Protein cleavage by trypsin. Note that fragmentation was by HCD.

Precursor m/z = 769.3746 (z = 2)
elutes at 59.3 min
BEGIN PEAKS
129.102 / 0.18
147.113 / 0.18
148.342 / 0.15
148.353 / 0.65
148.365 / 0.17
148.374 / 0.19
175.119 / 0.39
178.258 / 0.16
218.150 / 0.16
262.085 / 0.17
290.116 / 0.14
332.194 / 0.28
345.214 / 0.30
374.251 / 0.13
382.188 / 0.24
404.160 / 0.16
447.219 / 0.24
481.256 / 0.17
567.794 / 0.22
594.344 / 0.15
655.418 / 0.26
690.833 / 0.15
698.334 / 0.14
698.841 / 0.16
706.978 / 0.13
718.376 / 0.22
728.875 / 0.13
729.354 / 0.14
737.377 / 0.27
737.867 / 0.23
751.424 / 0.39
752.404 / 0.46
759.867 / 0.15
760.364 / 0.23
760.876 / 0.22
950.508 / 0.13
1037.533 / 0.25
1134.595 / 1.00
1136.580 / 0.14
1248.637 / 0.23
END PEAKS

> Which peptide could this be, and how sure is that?
- AAM[Oxidation]NPSNTVFDAKR	99%

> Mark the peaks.
y1 (175.119); y3 (374.251); y8 (950.508); y9 (1037.533); y10 (1134.595); y10++ (567.794); y11 (1248.637); y12++ (698.334); b3 (290.116); b4 (404.160); y6-NH3 (718.376); prec-CH4SO++ (737.377); prec-H2O++ (760.364); prec-NH3++ (760.876); y12++ isotope (698.841)

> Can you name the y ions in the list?
y1, y3, y8, y9, y10, y11 and y12.

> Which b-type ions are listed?
b3 and b4.

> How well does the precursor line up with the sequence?
Taking 769.3750 as the calculated m/z, the error equals -0.5 ppm.

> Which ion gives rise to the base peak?
The signal at m/z 1134.595 is annotated y10: the last 10 residues (PSNTVFDAKR), charge 1+.